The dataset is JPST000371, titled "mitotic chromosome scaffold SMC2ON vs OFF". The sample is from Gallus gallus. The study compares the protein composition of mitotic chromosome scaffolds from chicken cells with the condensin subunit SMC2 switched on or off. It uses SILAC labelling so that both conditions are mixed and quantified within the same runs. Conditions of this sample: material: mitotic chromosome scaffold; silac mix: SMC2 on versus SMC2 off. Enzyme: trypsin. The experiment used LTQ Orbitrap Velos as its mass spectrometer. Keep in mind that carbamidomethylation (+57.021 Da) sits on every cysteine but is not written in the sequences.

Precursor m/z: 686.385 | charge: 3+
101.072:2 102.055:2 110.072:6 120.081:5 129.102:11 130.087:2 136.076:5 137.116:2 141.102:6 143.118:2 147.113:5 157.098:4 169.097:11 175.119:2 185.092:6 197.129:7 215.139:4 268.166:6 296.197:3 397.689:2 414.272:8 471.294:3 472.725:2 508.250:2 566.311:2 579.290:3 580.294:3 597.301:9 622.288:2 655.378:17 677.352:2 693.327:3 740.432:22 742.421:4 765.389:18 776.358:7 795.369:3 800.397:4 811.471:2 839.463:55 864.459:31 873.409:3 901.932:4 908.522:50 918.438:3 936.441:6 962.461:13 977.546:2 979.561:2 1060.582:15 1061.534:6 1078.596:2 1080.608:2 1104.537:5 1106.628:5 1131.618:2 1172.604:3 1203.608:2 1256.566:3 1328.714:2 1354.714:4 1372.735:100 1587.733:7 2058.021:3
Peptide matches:
#1 SLHSTAPAVLTAPAPTQPVAK (99%)
PTMs: none
Elemental formula: C92H153N25O28
Intensity explained: 38%
Residues whose order the peaks leave open: S1-A6, P7-A8, P15-Q17, P18-A20
Labelled peaks:
147.11	y1+
414.27	y4+
740.43	y7+
811.47	y8+
908.52	y9+
979.56	y10+
1080.61	y11+
597.30	b6+
765.39	b8+
864.46	b9+
977.55	b10+
1078.60	b11+
129.10	y1-H2O+
130.09	y1-NH3+
508.25	b5-H2O+
579.29	b6-H2O+
1060.58	b11-H2O+
1131.62	b12-H2O+
566.31	b12-H2O++
268.17	int. PAV
101.07	imm(Q)
110.07	imm(H)